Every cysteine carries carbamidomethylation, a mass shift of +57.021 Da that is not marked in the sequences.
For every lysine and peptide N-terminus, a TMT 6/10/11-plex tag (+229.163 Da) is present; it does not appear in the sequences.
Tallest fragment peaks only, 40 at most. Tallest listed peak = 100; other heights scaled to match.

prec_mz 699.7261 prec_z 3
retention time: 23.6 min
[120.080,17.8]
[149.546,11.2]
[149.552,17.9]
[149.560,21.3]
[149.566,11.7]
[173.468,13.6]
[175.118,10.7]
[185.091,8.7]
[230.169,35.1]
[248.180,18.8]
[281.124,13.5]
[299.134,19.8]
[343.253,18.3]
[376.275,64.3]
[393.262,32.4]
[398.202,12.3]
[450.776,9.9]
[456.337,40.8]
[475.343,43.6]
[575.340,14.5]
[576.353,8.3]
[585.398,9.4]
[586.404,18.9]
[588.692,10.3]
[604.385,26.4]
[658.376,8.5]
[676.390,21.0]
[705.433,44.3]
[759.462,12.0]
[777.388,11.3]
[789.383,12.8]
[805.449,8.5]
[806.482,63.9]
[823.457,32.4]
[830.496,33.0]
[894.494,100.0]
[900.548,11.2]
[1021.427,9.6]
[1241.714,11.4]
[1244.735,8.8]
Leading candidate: M(+15.99)VVTFAPSNVTTEVK [very strong]
Elemental formula: C88[13C]8H159N19[15N]2O28S
Theoretical neutral mass: 2096.1593 Da
Mass error: -1.4 ppm
Intensity explained: 65%
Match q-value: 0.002
Measured neutral mass: 2096.156 Da
Order not fixed by the main ion series: M1-V3, P7-V10
Fragment assignments:
m/z 120.080: F immonium
m/z 185.091: internal PS
m/z 230.169: tag ion
m/z 281.124: internal PSN-18
m/z 299.134: internal PSN
m/z 376.275: y1
m/z 398.202: internal PSNV
m/z 475.343: y2
m/z 575.340: b3
m/z 604.385: y3
m/z 658.376: b4-18
m/z 676.390: b4
m/z 705.433: y4
m/z 759.462: b5-64
m/z 805.449: b5-18
m/z 806.482: y5
m/z 823.457: b5
m/z 830.496: b6-64
m/z 894.494: b6

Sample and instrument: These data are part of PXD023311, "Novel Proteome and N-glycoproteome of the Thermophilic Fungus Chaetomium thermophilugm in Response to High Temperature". Sample: Thermochaetoides thermophila. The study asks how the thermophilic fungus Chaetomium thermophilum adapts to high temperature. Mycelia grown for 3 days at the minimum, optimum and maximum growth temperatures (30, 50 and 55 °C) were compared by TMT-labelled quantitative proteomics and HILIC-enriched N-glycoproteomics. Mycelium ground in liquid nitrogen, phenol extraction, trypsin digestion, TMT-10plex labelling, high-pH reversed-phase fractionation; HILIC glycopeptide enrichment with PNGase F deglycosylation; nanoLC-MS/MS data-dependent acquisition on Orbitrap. The sample: strain: CGMCC 3.17990; material: mycelium; medium: CCM medium; time: 3 days growth; temperature: 30, 50 and 55 °C mixed in one TMT set; fraction: 11. The protease here was trypsin. These are HCD spectra acquired on Q Exactive Plus.